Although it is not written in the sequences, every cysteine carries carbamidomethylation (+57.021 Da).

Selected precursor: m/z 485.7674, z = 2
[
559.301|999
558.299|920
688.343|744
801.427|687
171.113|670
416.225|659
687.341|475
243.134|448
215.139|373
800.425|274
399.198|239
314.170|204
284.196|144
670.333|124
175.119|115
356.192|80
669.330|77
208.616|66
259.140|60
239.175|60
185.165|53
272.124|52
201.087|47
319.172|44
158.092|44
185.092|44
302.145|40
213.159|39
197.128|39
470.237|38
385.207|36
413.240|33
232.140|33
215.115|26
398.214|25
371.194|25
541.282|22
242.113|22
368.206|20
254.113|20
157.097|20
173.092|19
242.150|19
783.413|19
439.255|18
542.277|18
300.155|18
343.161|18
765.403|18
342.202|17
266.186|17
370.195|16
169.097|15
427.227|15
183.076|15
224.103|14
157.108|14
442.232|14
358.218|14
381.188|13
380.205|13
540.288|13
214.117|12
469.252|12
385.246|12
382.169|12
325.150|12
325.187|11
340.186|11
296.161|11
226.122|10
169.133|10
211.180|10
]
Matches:
1) AVLEAAPSGR, probability 0.99
Mods: none
Precursor error: -4.2 ppm
Explained intensity: 62%
Bond coverage: 7 of 9
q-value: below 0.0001
Neutral mass: 969.520 Da
Residues the ladder does not order: A1-V2
Peak annotations:
| m/z | ion |
|---|---|
| 157.097 | int(PS-CO) |
| 157.108 | y(1)-H2O |
| 158.092 | y(1)-NH3 |
| 169.097 | int(AP) |
| 171.113 | b(2) |
| 173.092 | int(EA-CO) |
| 175.119 | y(1) |
| 183.076 | int(EA-H2O) |
| 185.092 | int(PS) |
| 185.165 | int(VL-CO) |
| 201.087 | int(EA) |
| 213.159 | int(VL) |
| 215.115 | y(2)-NH3 |
| 215.139 | int(LE-CO) |
| 224.103 | int(PSG-H2O) |
| 232.140 | y(2) |
| 242.113 | int(PSG) |
| 243.134 | int(LE) |
| 254.113 | int(EAA-H2O) |
| 266.186 | b(3)-H2O |
| 272.124 | int(EAA) |
| 284.196 | b(3) |
| 296.161 | int(LEA-H2O) |
| 302.145 | y(3)-NH3 |
| 314.170 | int(LEA) |
| 319.172 | y(3) |
| 342.202 | int(VLE) |
| 385.207 | int(LEAA) |
| 385.246 | a(4) |
| 398.214 | y(4)-H2O |
| 399.198 | y(4)-NH3 |
| 413.240 | b(4) |
| 416.225 | y(4) |
| 469.252 | y(5)-H2O |
| 470.237 | y(5)-NH3 |
| 540.288 | y(6)-H2O |
| 558.299 | y(6) |
| 669.330 | y(7)-H2O |
| 687.341 | y(7) |
| 800.425 | y(8) |

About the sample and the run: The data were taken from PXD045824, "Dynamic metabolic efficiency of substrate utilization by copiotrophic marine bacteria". Species in the dataset: Alteromonas macleodii and Ruegeria pomeroyi DSS-3. Sample details: strain: DSS-3; material: cells; medium: glucose + acetate. Cleavage enzyme: trypsin. The experiment used Orbitrap Fusion as its mass spectrometer.